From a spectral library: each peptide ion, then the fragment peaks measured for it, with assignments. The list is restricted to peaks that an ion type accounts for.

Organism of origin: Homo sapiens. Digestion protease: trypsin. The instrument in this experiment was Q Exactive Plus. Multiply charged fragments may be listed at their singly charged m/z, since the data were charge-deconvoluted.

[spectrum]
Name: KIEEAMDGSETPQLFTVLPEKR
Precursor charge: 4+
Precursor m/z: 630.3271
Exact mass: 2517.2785
[1327.769,1000] (y11); [529.307,294] (y4); [1428.816,279] (y12); [571.307,180] (b5)
[989.576,162] (y8); [1557.854,107] (y13); [104.053,106] (imm(M)); [226.118,98] (int PQ)
[1102.660,97] (y9); [1816.934,95] (y16); [842.509,90] (y7); [702.346,87] (b6)
[642.389,85] (y5); [1701.910,73] (y15); [1090.469,66] (b10); [817.370,63] (b7)
[339.202,62] (int PQL); [303.212,61] (y2); [741.459,60] (y6); [102.055,57] (imm(E))
[874.391,53] (b8); [1798.927,52] (y16-H2O); [961.431,44] (b9); [120.081,43] (imm(F))
[1230.714,41] (y10); [1212.693,41] (y10-H2O); [175.119,37] (y1); [476.943,34] (y12+++)
[371.228,33] (b3); [943.422,33] (b9-H2O); [500.268,27] (b4); [199.071,27] (int SE-H2O)
[1072.455,26] (b10-H2O); [822.942,24] (y14++); [217.081,21] (int SE); [1309.748,19] (y11-H2O)
[842.952,19] (y15-NH3++); [247.073,18] (int MD); [321.700,16] (y5++); [486.271,16] (int PQLF)
[674.347,15] (a6); [440.250,15] (int TPQL); [1191.517,14] (b11); [553.300,13] (b5-H2O)
[242.184,13] (b2)
Confidence in the match: 99%